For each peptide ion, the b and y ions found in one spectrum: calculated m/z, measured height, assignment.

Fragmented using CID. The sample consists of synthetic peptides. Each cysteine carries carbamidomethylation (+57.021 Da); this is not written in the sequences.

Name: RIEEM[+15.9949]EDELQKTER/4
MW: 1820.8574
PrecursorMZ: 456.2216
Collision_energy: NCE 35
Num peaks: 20
258.820 2 y6³⁺
270.192 9 b2
331.185 1 y5²⁺
338.160 28 b5²⁺
383.191 3 y9³⁺
387.727 9 y6²⁺
399.235 17 b3
402.681 5 b6²⁺
405.209 2 y3
432.203 37 y10³⁺
475.217 10 y11³⁺
506.908 1 b12³⁺
509.762 33 y8²⁺
518.231 2 y12³⁺
528.278 17 b4
555.926 1 y13³⁺
574.283 100 y9²⁺
647.801 11 y10²⁺
675.313 4 b5
712.322 2 y11²⁺

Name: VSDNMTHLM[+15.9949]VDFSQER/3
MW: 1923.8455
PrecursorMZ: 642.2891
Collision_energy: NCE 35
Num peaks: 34
187.108 2 b2
260.130 1 y4²⁺
302.135 2 b3
304.162 2 y2
333.664 3 y5²⁺
391.177 1 y6²⁺
393.166 2 b7²⁺
416.178 44 b4
432.220 4 y3
440.712 4 y7²⁺
514.229 10 y8²⁺
519.252 11 y4
523.226 10 b9²⁺
547.218 4 b5
570.771 3 y9²⁺
572.760 6 b10²⁺
630.273 32 b11²⁺
666.321 14 y5
689.825 20 y11²⁺
703.808 4 b12²⁺
747.324 3 b13²⁺
755.345 9 y12²⁺
781.348 20 y6
785.325 16 b7
811.353 1 b14²⁺
812.366 22 y13²⁺
869.880 100 y14²⁺
875.874 3 b15²⁺
880.416 14 y7
898.409 2 b8
913.396 90 y15²⁺
1027.451 2 y8
1045.444 4 b9
1259.539 1 b11

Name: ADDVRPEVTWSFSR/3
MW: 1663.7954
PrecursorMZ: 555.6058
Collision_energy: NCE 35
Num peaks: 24
175.119 1 y1
187.071 6 b2
262.151 3 y2
279.138 1 b5²⁺
302.098 4 b3
341.669 14 y5²⁺
392.193 18 y6²⁺
401.167 2 b4
409.219 25 y3
441.719 23 b8²⁺
492.243 34 b9²⁺
496.251 56 y4
506.248 2 y8²⁺
585.283 37 b10²⁺
628.799 27 b11²⁺
632.825 8 y10²⁺
682.331 57 y5
702.333 3 b12²⁺
739.873 100 y12²⁺
745.849 3 b13²⁺
783.363 16 b7
797.386 11 y13²⁺
882.432 18 b8
983.479 17 b9

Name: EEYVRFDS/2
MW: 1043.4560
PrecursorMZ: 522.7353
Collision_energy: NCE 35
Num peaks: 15
221.077 12 y2
259.092 8 b2
262.627 4 y4²⁺
339.166 2 b5²⁺
368.145 13 y3
393.693 23 y6²⁺
422.156 13 b3
458.214 6 y7²⁺
470.214 100 b7²⁺
623.315 23 y5
677.325 12 b5
786.378 25 y6
824.394 4 b6
915.421 4 y7
939.421 4 b7

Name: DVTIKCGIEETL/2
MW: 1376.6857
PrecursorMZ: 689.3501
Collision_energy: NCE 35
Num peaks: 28
215.103 3 b2
233.150 7 y2
316.150 8 b3
362.192 4 y3
387.694 1 b7²⁺
429.234 8 b4
444.236 2 b8²⁺
475.237 2 y8²⁺
491.235 8 y4
508.758 2 b9²⁺
531.779 7 y9²⁺
557.329 6 b5
573.279 16 b10²⁺
582.302 30 y10²⁺
604.319 6 y5
623.803 100 b11²⁺
631.837 17 y11²⁺
661.340 60 y6
717.360 5 b6
774.381 4 b7
821.371 10 y7
887.466 21 b8
949.466 20 y8
1016.508 13 b9
1062.550 6 y9
1145.551 15 b10
1163.598 4 y10
1246.598 1 b11

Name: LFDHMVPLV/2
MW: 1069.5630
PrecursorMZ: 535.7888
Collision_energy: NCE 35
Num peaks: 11
231.170 3 y2
328.223 76 y3
420.707 11 b7²⁺
427.292 5 y4
477.249 57 b8²⁺
479.247 2 y8²⁺
513.246 9 b4
743.354 100 b6
810.418 2 y7
840.407 3 b7
953.491 18 b8

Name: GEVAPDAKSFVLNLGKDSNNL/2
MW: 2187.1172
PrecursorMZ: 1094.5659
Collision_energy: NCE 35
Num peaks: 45
357.177 5 b4
447.220 3 y4
454.230 2 b5
544.291 2 y10²⁺
551.282 2 b11²⁺
562.247 2 y5
569.257 5 b6
640.294 7 b7
690.342 10 y6
710.875 2 y13²⁺
747.363 53 y7
749.899 2 b15²⁺
768.389 5 b8
774.923 2 y14²⁺
810.441 30 y15²⁺
813.946 2 b16²⁺
855.421 8 b9
860.447 28 y8
867.955 2 y16²⁺
871.460 35 b17²⁺
914.976 12 b18²⁺
916.481 100 y17²⁺
952.000 47 y18²⁺
971.997 35 b19²⁺
974.490 51 y9
1001.534 37 y19²⁺
1002.489 16 b10
1029.019 54 b20²⁺
1066.055 3 y20²⁺
1087.574 3 y10
1101.557 10 b11
1186.643 19 y11
1214.642 31 b12
1328.684 18 b13
1333.711 16 y12
1420.743 36 y13
1441.769 37 b14
1498.790 9 b15
1548.838 13 y14
1619.875 31 y15
1626.885 11 b16
1734.902 3 y16
1741.912 5 b17
1831.955 29 y17
1902.992 2 y18

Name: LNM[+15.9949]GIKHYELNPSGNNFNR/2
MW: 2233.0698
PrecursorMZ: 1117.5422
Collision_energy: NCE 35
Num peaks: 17
545.275 6 b5
673.370 12 b6
721.338 6 y6
845.408 12 y14²⁺
905.422 75 y8
930.461 19 y16²⁺
973.492 12 b8
1003.979 12 y17²⁺
1019.465 44 y9
1102.535 12 b9
1132.549 31 y10
1215.619 12 b10
1261.592 25 y11
1329.662 44 b11
1424.655 62 y12
1561.714 100 y13
1689.809 31 y14